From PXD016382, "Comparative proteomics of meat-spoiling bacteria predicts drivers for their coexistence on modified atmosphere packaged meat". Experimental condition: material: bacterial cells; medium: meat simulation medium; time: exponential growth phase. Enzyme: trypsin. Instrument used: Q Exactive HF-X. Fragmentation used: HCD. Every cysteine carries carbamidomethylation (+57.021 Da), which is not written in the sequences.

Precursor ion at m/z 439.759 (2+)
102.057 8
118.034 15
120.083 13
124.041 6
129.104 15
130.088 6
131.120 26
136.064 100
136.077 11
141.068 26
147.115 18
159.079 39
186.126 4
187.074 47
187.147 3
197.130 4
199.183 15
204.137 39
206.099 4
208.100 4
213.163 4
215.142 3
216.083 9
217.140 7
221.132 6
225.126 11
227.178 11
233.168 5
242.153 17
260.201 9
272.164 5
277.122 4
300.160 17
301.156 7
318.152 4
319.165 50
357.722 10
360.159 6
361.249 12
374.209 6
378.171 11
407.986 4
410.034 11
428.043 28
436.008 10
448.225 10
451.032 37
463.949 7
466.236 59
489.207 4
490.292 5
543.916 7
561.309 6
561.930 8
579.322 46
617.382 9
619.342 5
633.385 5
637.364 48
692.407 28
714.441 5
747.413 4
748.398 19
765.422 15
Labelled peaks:
y5: 637.364
y6-NH3: 748.398
y1: 147.115
b2: 242.153
y6: 765.422
y1-H2O: 129.104
imm(F): 120.083
y3: 361.249
b2-NH3: 225.126
y2: 260.201
imm(E): 102.057
y6-H2O 2+: 374.209
y1-NH3: 130.088
y4: 490.292
y6-H2O: 747.413
Ranking:
1. LQFETIK, likely
2. IQFETIK, long shot
Precursor neutral mass: 877.503 Da